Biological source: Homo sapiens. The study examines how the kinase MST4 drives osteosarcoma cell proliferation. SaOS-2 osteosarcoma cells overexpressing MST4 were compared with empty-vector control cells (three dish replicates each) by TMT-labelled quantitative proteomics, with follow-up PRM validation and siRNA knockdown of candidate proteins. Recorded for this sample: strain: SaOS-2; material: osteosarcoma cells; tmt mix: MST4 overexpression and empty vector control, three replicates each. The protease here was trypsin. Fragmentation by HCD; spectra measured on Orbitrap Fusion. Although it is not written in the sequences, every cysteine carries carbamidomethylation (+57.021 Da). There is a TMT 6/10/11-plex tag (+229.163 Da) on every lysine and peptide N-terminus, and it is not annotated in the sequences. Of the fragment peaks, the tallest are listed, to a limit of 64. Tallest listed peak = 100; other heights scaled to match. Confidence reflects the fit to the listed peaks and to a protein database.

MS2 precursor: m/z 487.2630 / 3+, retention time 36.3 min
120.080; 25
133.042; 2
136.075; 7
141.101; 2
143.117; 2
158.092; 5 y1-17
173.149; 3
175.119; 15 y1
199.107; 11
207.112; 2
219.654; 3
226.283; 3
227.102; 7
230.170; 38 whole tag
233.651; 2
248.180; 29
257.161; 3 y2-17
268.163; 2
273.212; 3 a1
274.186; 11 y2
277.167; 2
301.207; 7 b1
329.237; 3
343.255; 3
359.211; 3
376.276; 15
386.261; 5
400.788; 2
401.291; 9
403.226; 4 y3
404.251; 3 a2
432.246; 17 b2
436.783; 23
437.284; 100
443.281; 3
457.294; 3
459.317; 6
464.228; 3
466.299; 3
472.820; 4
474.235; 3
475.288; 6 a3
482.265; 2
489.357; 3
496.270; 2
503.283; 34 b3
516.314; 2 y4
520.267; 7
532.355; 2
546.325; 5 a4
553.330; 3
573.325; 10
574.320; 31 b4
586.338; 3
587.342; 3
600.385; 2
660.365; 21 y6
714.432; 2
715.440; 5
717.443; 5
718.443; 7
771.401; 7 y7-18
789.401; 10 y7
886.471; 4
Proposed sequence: AMAAPESGLEVR [99%]
PTMs: only the fixed ones
Theoretical neutral mass: 1458.7704 Da
Bond coverage: 10 of 11
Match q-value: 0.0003
Measured neutral mass: 1458.767 Da